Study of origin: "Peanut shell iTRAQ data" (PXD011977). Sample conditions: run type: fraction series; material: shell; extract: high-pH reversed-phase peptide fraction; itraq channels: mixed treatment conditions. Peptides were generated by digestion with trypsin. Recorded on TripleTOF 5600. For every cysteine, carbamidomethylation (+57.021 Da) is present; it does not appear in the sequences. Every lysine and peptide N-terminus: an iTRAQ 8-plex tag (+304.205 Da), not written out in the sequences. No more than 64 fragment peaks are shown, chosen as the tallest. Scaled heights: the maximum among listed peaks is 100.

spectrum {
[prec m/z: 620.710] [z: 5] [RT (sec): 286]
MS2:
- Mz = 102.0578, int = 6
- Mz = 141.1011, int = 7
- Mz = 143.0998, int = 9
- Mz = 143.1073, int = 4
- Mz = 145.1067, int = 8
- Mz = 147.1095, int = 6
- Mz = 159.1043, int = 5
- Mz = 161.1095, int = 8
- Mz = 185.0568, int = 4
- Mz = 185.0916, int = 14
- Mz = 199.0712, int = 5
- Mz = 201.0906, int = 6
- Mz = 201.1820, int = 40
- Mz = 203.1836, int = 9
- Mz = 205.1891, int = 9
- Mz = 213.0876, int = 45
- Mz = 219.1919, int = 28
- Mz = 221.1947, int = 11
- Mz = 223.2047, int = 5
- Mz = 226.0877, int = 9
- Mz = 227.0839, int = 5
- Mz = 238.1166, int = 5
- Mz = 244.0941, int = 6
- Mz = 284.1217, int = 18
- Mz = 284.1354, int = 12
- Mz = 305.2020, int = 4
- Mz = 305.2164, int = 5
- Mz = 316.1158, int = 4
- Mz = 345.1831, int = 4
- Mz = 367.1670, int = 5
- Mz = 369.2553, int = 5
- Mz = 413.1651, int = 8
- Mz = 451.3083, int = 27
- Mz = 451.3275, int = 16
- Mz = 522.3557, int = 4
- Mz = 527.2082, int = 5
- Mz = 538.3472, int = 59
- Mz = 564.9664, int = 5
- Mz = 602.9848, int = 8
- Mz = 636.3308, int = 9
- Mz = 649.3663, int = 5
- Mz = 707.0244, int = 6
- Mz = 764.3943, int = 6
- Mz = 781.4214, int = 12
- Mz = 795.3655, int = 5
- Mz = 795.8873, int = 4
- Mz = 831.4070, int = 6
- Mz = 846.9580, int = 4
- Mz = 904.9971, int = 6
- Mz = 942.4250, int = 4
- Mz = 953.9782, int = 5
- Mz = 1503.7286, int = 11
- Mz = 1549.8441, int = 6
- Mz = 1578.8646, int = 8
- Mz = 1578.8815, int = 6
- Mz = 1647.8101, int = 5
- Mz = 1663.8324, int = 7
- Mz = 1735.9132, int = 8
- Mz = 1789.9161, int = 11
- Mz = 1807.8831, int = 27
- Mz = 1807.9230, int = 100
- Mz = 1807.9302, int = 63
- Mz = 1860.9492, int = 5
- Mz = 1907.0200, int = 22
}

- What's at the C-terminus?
  The residue is lysine (K).

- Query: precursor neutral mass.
  Using (m/z − 1.00728) × 5, the mass is 3098.514 Da.

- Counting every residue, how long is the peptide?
  Number of residues: 19.

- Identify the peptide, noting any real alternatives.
  KEERPSNENDVPDAENESK
Reliability: 99%

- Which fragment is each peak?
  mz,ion
1807.9302,b10
538.3472,y2
1907.0200,b11
284.1217,PDA internal
451.3275,y1
781.4214,y4
1503.7286,y11-H2O
1789.9161,b10-H2O
636.3308,b11^3+
413.1651,PDAE internal
1578.8646,b8
764.3943,y4-NH3
707.0244,b13^3+
953.9782,b11^2+
369.2553,b1^2+
527.2082,PDAEN internal
564.9664,b9^3+
649.3663,y3-H2O
316.1158,DAE internal
846.9580,b9^2+

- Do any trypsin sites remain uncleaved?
  Missed cleavages: 1; C-terminal to K1.

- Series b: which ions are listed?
  b1, b8, b9, b10, b11 and b13.

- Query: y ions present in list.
  y1, y2 and y4.